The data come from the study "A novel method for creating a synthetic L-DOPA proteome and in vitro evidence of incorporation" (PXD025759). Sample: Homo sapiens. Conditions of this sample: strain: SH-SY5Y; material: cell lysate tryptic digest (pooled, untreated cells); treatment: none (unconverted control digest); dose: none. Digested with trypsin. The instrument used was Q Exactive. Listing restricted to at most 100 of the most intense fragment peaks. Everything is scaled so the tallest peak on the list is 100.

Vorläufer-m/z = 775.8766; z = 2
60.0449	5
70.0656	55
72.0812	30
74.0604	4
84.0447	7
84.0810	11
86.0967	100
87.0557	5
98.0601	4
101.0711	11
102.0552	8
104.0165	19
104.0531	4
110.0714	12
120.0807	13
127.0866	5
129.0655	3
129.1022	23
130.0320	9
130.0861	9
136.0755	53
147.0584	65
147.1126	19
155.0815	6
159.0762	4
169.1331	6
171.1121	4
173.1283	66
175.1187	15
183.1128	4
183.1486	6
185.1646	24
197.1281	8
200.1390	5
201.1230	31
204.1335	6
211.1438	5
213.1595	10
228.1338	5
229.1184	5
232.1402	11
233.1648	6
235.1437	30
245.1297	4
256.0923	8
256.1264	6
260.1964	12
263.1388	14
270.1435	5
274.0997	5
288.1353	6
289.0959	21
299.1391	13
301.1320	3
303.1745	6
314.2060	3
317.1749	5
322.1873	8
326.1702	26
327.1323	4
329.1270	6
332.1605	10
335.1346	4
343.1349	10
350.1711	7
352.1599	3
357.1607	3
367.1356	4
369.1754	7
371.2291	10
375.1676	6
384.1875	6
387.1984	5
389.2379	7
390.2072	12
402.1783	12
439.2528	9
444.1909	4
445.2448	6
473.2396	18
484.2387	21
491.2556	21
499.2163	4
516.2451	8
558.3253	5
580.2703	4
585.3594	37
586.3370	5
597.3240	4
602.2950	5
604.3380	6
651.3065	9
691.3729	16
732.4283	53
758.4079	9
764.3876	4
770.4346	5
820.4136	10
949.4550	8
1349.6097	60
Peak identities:
mz,ion
175.1187,y1 +R
232.1402,y2 +G
303.1745,y3 +A
390.2072,y4 +S
491.2556,y5 +T
604.3380,y6 +I
691.3729,y7 +S
820.4136,y8 +E
949.4550,y9 +E
201.1230,b2 +SL
375.1676,b3 +C[+71.0371]
602.2950,b5 +NL
473.2396,y5-H2O
586.3370,y6-H2O
183.1128,b2-H2O
357.1607,b3-H2O
60.0449,a1
173.1283,a2
402.1783,int LC[+71.0371]N
74.0604,imm. T
84.0447,imm. E-H2O
86.0967,imm. L/I
87.0557,imm. N
102.0552,imm. E
Peptide call: SLC[+71.0371]NLEESITSAGR (high, 99%)
Formula: C62H107N19O25S; Explained intensity: 29%; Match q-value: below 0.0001; From protein: Protein FAM98B (FAM98B, Q52LJ0); Location: 61-74; Taxon: Homo sapiens; Measured neutral mass: 1549.739 Da; Order not shown by the fragments: S1-L2, N4-L5